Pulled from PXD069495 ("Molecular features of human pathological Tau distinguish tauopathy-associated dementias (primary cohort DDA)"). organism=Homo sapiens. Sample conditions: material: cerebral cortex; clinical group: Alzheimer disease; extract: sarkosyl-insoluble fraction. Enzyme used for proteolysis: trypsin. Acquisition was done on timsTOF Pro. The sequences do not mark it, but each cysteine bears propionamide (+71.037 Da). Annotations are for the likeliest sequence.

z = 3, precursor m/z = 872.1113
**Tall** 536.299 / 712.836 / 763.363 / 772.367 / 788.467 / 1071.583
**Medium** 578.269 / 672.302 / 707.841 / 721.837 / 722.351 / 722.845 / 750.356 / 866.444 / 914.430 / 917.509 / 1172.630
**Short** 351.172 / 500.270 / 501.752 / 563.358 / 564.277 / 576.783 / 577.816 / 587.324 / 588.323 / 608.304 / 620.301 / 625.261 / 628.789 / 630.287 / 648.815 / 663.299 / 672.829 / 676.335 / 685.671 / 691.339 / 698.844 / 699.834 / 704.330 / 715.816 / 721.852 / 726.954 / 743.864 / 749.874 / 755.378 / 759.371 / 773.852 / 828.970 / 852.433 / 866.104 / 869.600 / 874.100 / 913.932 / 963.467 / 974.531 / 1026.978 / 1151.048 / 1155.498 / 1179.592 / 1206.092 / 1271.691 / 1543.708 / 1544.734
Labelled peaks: 563.358 = y5; 788.467 = y7 +PQ; 917.509 = y8 +E; 974.531 = y9 +G; 1071.583 = y10 +P; 536.299 = y10++; 1172.630 = y11 +T; 1271.691 = y12 +V; 500.270 = b4; 578.269 = b9++; 628.789 = b10++ +T; 672.302 = b11++ +S; 721.837 = b12++ +V; 1543.708 = b13 +T; 772.367 = b13++; 913.932 = b16++ +PGE; 1206.092 = b21++; 577.816 = y11-H2O++; 963.467 = b8-H2O; 663.299 = b11-H2O++; 712.836 = b12-H2O++; 763.363 = b13-H2O++; 866.104 = precursor-H2O+++; 866.444 = precursor-NH3+++; 608.304 = int(PGEPQV); 914.430 = b16++ isotope
Suggested sequence: EKIEGCHICTSVTPGEPQVFLGK - high
Mass error: +7.3 ppm; Source protein: Kinesin-like protein KIF21A (KIF21A, Q7Z4S6); Location: 23-45; Stretches of unproven order: E1-E4, G5-C9, P17-Q18, V19-L21, G22-K23